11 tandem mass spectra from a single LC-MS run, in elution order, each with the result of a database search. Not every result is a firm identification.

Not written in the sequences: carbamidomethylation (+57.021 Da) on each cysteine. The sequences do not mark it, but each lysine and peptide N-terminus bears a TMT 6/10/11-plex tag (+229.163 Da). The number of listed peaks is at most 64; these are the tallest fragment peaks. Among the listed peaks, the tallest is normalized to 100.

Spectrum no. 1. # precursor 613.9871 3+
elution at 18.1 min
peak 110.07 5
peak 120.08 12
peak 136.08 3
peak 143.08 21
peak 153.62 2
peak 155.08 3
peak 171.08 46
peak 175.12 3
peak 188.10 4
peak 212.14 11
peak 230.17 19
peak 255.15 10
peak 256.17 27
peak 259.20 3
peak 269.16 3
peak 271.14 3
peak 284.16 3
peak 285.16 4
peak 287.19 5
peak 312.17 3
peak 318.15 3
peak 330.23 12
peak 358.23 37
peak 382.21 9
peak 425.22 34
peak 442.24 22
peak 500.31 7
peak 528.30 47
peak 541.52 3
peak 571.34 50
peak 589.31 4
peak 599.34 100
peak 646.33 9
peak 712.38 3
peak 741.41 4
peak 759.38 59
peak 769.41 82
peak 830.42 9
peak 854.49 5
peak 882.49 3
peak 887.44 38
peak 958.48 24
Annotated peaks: 175.12 -> y1 | 442.24 -> y4 | 589.31 -> y5 | 646.33 -> y6 | 759.38 -> y7 | 830.42 -> y8 | 887.44 -> y9 | 958.48 -> y10 | 287.19 -> b1 | 358.23 -> b2 | 528.30 -> b4 | 599.34 -> b5 | 712.38 -> b6 | 769.41 -> b7 | 882.49 -> b8 | 255.15 -> y2-NH3 | 312.17 -> y3-NH3 | 425.22 -> y4-NH3 | 259.20 -> a1 | 330.23 -> a2 | 500.31 -> a4 | 571.34 -> a5 | 741.41 -> a7 | 854.49 -> a8 | 143.08 -> int. P[Oxidation]G-CO | 155.08 -> int. GP | 171.08 -> int. P[Oxidation]G | 284.16 -> int. P[Oxidation]GI | 318.15 -> int. P[Oxidation]GF | 120.08 -> immonium F | 230.17 -> cleaved tag
Best match: GAP[Oxidation]GAP[Oxidation]GIAGAP[Oxidation]GFP[Oxidation]GPR
Match confidence: favoured, 70%
Competing matches: another sequence or form (outside chance, 30%)

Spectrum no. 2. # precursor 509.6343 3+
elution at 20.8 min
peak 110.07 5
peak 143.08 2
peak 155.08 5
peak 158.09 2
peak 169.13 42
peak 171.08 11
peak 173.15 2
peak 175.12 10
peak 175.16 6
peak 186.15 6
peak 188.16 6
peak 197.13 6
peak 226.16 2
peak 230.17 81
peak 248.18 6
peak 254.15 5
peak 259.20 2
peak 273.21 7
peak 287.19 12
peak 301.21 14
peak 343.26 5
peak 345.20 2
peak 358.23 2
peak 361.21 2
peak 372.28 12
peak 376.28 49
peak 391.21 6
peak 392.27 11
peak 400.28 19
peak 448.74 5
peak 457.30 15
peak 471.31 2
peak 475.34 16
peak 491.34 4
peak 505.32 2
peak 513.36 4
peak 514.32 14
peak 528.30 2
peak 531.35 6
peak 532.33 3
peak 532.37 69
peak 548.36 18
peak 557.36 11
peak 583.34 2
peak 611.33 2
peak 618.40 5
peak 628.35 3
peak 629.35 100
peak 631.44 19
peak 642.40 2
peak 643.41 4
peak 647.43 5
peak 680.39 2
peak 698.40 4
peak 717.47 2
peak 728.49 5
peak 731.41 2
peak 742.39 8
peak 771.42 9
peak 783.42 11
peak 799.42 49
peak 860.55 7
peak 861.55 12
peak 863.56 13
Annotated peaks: 376.28 -> y1 | 475.34 -> y2 | 532.37 -> y3 | 631.44 -> y4 | 728.49 -> y5 | 287.19 -> b1 | 400.28 -> b2 | 457.30 -> b3 | 514.32 -> b4 | 629.35 -> b5 | 742.39 -> b6 | 799.42 -> b7 | 611.33 -> b5-H2O | 259.20 -> a1 | 372.28 -> a2 | 771.42 -> a7 | 143.08 -> int. P[Oxidation]G-CO | 155.08 -> int. GP | 169.13 -> int. PV-CO | 171.08 -> int. P[Oxidation]G | 197.13 -> int. PV | 254.15 -> int. GPV | 230.17 -> cleaved tag
Best match: GLGGDP[Oxidation]GPVGVK
Match confidence: favoured, 75%
Competing matches: another sequence or form (outside chance, 25%)

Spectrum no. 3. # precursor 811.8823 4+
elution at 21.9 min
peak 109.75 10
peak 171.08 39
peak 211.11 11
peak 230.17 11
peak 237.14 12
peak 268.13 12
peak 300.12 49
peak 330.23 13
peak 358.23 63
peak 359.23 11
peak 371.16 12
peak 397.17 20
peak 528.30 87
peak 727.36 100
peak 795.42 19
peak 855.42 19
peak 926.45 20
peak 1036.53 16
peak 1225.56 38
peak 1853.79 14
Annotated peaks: 727.36 -> y7 | 855.42 -> y9 | 926.45 -> y10 | 1225.56 -> y13 | 358.23 -> b2 | 528.30 -> b4 | 795.42 -> b7 | 1036.53 -> b10 | 330.23 -> a2 | 171.08 -> int. P[Oxidation]G | 211.11 -> int. P[Oxidation]P | 268.13 -> int. GP[Oxidation]P | 300.12 -> int. P[Oxidation]GE | 371.16 -> int. P[Oxidation]GEA | 397.17 -> int. PP[Oxidation]GE | 230.17 -> cleaved tag
Best match: GAP[Oxidation]GP[Oxidation]PGPSGPQGFTGPP[Oxidation]GEP[Oxidation]GEAGAPGPM[Oxidation]GPR
Match confidence: outside chance, 15%
Competing matches: GAP[Oxidation]GPP[Oxidation]GPSGP[Oxidation]QGFTGPPGEP[Oxidation]GEAGAPGPM[Oxidation]GPR (outside chance, 15%); GAP[Oxidation]GP[Oxidation]PGPSGP[Oxidation]QGFTGPPGEP[Oxidation]GEAGAP[Oxidation]GPMGPR (outside chance, 5%); another sequence or form (favoured, 65%)

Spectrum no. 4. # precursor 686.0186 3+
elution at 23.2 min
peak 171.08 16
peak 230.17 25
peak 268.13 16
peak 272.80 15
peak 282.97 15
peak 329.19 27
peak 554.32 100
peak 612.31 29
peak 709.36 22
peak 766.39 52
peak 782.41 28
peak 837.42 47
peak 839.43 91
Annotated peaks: 329.19 -> y3 | 612.31 -> y6 | 709.36 -> y7 | 766.39 -> y8 | 837.42 -> y9 | 554.32 -> b4 | 782.41 -> b6 | 839.43 -> b7 | 171.08 -> int. P[Oxidation]G | 268.13 -> int. PP[Oxidation]G | 230.17 -> cleaved tag
Best match: GPP[Oxidation]GPMGPP[Oxidation]GLAGPPGEPGR
Match confidence: outside chance, 35%
Competing matches: another sequence or form (favoured, 65%)

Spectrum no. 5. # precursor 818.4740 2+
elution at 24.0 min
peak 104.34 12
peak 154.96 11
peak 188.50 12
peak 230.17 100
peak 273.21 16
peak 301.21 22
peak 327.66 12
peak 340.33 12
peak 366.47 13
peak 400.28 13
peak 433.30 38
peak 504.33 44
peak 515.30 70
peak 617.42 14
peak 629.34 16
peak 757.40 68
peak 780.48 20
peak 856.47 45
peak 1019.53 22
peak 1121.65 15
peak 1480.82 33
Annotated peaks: 433.30 -> y2 | 504.33 -> y3 | 617.42 -> y4 | 780.48 -> y5 | 1121.65 -> y9 | 301.21 -> b1 | 400.28 -> b2 | 515.30 -> b3 | 629.34 -> b5 | 757.40 -> b6 | 856.47 -> b7 | 1019.53 -> b8 | 273.21 -> a1 | 230.17 -> cleaved tag
Best match: AVDGGQVYIAGK
Match confidence: secure, 99%
From protein: Serotransferrin (tfa, B8JL43); Protein positions: 383-394; Specificity: one end was not made by the enzyme; Order not shown by the fragments: G11-K12

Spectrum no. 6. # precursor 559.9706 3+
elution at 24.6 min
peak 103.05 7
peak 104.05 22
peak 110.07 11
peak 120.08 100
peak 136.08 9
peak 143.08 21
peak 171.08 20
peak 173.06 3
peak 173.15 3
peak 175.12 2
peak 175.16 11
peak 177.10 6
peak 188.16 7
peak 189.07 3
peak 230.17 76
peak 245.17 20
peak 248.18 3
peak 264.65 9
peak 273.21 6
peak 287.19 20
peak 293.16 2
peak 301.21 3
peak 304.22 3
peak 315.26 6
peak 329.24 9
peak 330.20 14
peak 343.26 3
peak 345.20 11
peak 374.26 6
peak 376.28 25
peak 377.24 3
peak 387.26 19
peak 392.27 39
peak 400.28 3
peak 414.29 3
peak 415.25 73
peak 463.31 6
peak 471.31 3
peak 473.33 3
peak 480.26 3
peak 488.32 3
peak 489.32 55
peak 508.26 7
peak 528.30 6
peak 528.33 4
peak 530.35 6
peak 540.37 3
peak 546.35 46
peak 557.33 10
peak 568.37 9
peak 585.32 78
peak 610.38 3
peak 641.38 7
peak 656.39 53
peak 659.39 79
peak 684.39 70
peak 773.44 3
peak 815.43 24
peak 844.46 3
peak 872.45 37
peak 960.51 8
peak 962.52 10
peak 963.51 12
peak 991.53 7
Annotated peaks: 376.28 -> y1 | 489.32 -> y2 | 245.17 -> y2^2 | 546.35 -> y3 | 659.39 -> y4 | 330.20 -> y4^2 | 287.19 -> b1 | 415.25 -> b2 | 528.30 -> b3 | 585.32 -> b4 | 684.39 -> b5 | 815.43 -> b6 | 872.45 -> b7 | 471.31 -> y2-H2O | 528.33 -> y3-H2O | 641.38 -> y4-H2O | 387.26 -> a2 | 557.33 -> a4 | 656.39 -> a5 | 844.46 -> a7 | 143.08 -> int. P[Oxidation]G-CO | 171.08 -> int. P[Oxidation]G | 189.07 -> int. MG | 104.05 -> immonium M | 120.08 -> immonium F | 230.17 -> cleaved tag
Best match: GQP[Oxidation]GVMGFP[Oxidation]GP[Oxidation]K
Match confidence: probable, 90%
Order not shown by the fragments: none

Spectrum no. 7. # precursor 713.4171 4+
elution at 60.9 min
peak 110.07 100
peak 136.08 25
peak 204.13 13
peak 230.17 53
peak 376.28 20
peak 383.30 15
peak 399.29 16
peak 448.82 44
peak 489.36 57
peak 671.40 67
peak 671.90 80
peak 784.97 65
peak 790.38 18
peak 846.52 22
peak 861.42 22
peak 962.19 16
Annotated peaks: 376.28 -> y1 | 489.36 -> y2 | 846.52 -> y5 | 399.29 -> b3^2 | 448.82 -> b4^2 | 671.40 -> b8^2 | 784.97 -> b10^2 | 110.07 -> immonium H | 230.17 -> cleaved tag | 671.90 -> b8^2 13C
Best match: KPLVLCGDLNVAHQEIDLK at M+1
Match confidence: probable, 90%
From protein: DNA repair nuclease APEX1 (apex1, A0MTA1); Protein positions: 196-214; Order not shown by the fragments: K1-L3, L5-D8, L9-N10, V11-Q14, E15-D17

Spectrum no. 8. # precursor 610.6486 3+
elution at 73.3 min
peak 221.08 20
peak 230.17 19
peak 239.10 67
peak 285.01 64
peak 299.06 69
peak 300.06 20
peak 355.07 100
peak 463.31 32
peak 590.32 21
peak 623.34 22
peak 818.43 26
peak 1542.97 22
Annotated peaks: 463.31 -> y2 | 623.34 -> y3 | 590.32 -> b3 | 818.43 -> b5 | 230.17 -> cleaved tag
Best match: LCSIDQM[Oxidation]LCSK at M+1
Match confidence: probable, 90%
From protein: Cochlin isoform X1 (coch, A0AC58HMA5); Protein positions: 355-365; Order not shown by the fragments: L1-S3, I4-D5, Q6-L8, S10-K11

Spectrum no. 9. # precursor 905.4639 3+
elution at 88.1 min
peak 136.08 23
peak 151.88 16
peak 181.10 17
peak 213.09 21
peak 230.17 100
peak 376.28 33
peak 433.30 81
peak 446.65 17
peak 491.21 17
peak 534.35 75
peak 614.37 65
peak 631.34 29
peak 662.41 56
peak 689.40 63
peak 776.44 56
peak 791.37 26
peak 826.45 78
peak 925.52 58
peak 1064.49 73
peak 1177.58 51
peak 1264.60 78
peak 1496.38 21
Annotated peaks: 376.28 -> y1 | 433.30 -> y2 | 534.35 -> y3 | 662.41 -> y4 | 631.34 -> b3 | 791.37 -> b4 | 1064.49 -> b6 | 1177.58 -> b7 | 1264.60 -> b8 | 491.21 -> int. PTYE | 136.08 -> immonium Y | 230.17 -> cleaved tag
Best match: WSQCLCISPTYELALQTGK at M+1
Match confidence: probable, 85%
Competing matches: another sequence or form (outside chance, 15%)
From protein: RNA helicase (ddx19a, B3DFU8); Protein positions: 154-172; Order not shown by the fragments: W1-Q3, L5-C6, P9-L15

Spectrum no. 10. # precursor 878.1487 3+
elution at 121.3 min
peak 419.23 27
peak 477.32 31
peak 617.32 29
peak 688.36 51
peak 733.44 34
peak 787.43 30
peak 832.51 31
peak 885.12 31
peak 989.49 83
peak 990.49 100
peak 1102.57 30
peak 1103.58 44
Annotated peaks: 477.32 -> y2 | 733.44 -> y4 | 832.51 -> y5 | 617.32 -> b3 | 688.36 -> b4 | 787.43 -> b5 | 989.49 -> b7 | 1102.57 -> b8 | 990.49 -> b7 13C | 1103.58 -> b8 13C
Best match: WSNAVSDILGDGELLVQQTK at M+1
Match confidence: probable, 90%
From protein: N-ethylmaleimide-sensitive factor b isoform X1 (nsfb, A0ACD6B677); Protein positions: 510-529; Order not shown by the fragments: W1-N3, S6-D7, L9-L15, T19-K20

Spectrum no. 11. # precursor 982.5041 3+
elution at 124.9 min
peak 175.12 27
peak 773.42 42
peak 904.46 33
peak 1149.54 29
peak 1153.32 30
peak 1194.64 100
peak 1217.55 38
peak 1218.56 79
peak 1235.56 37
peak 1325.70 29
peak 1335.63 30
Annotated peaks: 175.12 -> y1 | 1194.64 -> y12 | 1325.70 -> y13 | 773.42 -> b5 | 904.46 -> b6 | 1235.56 -> b9 | 1217.55 -> b9-H2O | 1218.56 -> b9-H2O 13C
Best match: SVLEDMEDSVLAVMPPDIAAEAAALR at M+3
Match confidence: uncertain, 60%
Competing matches: another sequence or form (uncertain, 40%)

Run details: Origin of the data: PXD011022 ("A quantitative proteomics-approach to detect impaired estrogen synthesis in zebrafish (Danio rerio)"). The sample was taken from Danio rerio. Tissue homogenized in urea/thiourea/CHAPS/TEAB; TCEP reduction, iodoacetamide alkylation, overnight trypsin digestion; TMT-6plex labelling and pooling; nanoLC gradient 5–95% acetonitrile, data-dependent acquisition on Q Exactive. Recorded for this sample: material: testis; time: 21 days exposure. Digest: trypsin. Recorded on Q Exactive.